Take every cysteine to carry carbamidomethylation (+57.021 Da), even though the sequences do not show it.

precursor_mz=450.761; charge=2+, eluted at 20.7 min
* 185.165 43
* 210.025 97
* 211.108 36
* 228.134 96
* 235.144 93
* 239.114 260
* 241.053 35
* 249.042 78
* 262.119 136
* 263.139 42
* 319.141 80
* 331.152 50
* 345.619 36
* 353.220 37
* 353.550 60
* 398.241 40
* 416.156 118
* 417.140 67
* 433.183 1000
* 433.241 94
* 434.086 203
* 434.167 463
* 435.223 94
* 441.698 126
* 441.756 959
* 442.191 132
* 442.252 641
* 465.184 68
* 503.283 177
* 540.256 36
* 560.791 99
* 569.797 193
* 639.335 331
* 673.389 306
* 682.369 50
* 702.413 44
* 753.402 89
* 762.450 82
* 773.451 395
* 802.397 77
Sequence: LNGIENLK
Conf.: 0.70
Alternatives: nothing close
Fragment ions: {"y4": 503.283, "y6": 673.389, "b2": 228.134, "b4": 398.241, "b2-NH3": 211.108, "p-H2O²⁺": 441.756, "p-NH3²⁺": 442.252}

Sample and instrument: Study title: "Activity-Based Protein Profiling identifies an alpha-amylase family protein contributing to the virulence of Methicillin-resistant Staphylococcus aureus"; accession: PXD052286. The sample was sourced from Staphylococcus aureus. Proteins were proteolysed with trypsin. Mass spectrometer: LTQ Orbitrap. Fragmentation method: CID.